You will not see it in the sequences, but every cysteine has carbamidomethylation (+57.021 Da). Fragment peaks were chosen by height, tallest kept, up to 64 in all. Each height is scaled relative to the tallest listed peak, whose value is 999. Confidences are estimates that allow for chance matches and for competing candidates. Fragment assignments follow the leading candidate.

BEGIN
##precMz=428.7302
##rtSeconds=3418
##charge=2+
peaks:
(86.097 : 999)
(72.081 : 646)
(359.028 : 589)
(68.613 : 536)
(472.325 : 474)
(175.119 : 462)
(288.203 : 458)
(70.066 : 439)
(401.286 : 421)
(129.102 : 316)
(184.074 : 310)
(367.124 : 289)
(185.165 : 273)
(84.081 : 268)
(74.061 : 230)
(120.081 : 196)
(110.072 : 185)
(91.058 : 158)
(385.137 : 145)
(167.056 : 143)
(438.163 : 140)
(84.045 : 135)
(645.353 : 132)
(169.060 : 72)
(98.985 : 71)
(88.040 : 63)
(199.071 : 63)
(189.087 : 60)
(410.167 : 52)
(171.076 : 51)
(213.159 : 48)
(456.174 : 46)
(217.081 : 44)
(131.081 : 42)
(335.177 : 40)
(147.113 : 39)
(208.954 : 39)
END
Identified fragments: 175.119 y1 +R, 288.203 y2 +L, 401.286 y3 +I, 472.325 y4 +A, 169.060 b2 +[Gln->pyro-Glu]-QG, 385.137 b4 +DT, 456.174 b5 +A, 367.124 b4-H2O, 438.163 b5-H2O, 84.045 a1, 189.087 internal-DT-CO, 199.071 internal-DT-H2O, 217.081 internal-DT, 74.061 imm T, 86.097 imm L/I, 88.040 imm D
Possible sequences:
1) [Gln->pyro-Glu]-QGDTAILR 99%
Precursor mass error: +1.0 ppm
Explained intensity: 47%
Backbone bonds with an ion: 5 of 7
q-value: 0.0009
Precursor neutral mass: 855.446 Da
Stretches of unproven order: Q1-G2, D3-T4

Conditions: Species in the dataset: Homo sapiens and Mus musculus. Conditions of this sample: material: fetal cortex; time: third trimester; extract: postsynaptic density fraction. enzyme=trypsin. Spectra were acquired by HCD fragmentation; the instrument was Q Exactive.